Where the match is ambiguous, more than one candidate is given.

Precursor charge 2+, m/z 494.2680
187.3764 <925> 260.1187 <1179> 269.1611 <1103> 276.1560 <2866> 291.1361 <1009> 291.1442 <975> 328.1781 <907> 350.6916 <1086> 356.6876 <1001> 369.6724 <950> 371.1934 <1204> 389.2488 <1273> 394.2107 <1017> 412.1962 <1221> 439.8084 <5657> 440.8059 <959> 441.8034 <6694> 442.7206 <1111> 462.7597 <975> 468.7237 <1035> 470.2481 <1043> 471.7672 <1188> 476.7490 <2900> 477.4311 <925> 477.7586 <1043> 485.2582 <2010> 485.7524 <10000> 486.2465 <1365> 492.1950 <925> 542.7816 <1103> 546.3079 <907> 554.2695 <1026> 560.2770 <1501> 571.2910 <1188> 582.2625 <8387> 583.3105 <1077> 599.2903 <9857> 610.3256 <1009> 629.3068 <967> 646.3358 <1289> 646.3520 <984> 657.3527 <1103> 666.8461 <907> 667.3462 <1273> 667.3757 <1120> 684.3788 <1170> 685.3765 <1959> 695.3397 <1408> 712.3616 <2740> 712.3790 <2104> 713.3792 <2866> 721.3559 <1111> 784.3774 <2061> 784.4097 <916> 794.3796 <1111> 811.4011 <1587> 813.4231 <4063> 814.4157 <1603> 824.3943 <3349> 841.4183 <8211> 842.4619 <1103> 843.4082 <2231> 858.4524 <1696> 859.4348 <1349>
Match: [Carbamidomethyl]-QRQELEK
Certainty: 25%
Lower-ranked matches: QANRELEK, probability 15%
Precursor neutral mass: 986.521 Da
Identified fragments under the best match: prec-NH3++ = 485.75, b4 = 599.29, b4-NH3 = 582.26, b6 = 841.42, a6 = 813.42, b6-NH3 = 824.39, y2 = 276.16, b5 = 712.38, prec-H2O++ = 485.26, y5 = 646.34, int QEL = 371.19, a5 = 684.38, b3 = 470.25, b5++ = 356.69, b4-H2O++ = 291.14

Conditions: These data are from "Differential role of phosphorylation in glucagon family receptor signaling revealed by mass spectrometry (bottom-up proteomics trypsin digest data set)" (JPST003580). The sample originates from Homo sapiens. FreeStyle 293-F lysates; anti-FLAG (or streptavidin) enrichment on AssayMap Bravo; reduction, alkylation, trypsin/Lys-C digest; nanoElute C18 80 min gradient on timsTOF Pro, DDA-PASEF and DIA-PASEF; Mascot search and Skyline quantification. Sample details: strain: FreeStyle 293-F; material: cells; treatment: vehicle (DMSO); time: 10 min. The digesting enzyme was trypsin.